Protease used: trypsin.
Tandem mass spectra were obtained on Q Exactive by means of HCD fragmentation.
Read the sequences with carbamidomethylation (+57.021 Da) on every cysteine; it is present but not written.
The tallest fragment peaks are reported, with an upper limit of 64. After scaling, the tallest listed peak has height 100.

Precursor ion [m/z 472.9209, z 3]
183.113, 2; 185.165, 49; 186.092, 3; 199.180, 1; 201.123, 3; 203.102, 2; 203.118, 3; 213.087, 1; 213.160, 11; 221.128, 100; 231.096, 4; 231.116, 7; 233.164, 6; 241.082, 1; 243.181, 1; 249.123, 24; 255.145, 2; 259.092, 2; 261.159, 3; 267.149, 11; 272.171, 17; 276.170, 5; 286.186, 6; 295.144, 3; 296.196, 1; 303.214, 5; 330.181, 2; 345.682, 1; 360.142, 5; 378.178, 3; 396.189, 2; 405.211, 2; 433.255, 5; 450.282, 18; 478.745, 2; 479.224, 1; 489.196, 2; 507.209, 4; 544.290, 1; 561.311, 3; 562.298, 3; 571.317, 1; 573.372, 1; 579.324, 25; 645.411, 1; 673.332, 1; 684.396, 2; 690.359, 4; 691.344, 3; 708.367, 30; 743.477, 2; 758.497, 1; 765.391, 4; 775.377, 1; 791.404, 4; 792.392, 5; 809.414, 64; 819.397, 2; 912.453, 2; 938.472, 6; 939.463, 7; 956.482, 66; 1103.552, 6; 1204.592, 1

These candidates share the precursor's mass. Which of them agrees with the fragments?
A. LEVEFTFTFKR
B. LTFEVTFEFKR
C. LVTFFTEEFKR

Answer: C
A count of matched b and y ions gives 3 for A, 3 for B and 11 for C.

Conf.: 0.99
Labelled peaks: 221.128 internal TF-CO, 956.482 y7, 809.414 y6, 185.165 a2, 708.367 y5, 579.324 y4, 249.123 internal TF, 450.282 y3, 267.149 internal FF-CO, 213.160 b2, 939.463 y7-NH3, 1103.552 y8, 938.472 y7-H2O, 286.186 y2-NH3, 792.392 y6-NH3, 360.142 internal TEE, 303.214 y2, 433.255 y3-NH3, 276.170 internal FK, 690.359 y5-H2O, 791.404 y6-H2O, 507.209 internal FTEE, 231.096 internal TE, 201.123 internal VT, 295.144 internal FF, 378.178 internal TFF-H2O, 691.344 y5-NH3, 562.298 y4-NH3, 561.311 y4-H2O, 405.211 y6 2+, 396.189 internal TFF, 203.102 internal TE-CO, 478.745 y7 2+, 183.113 internal VT-H2O, 259.092 internal EE, 345.682 y5-H2O 2+, 1204.592 y9, 213.087 internal TE-H2O, 296.196 b3-H2O, 241.082 internal EE-H2O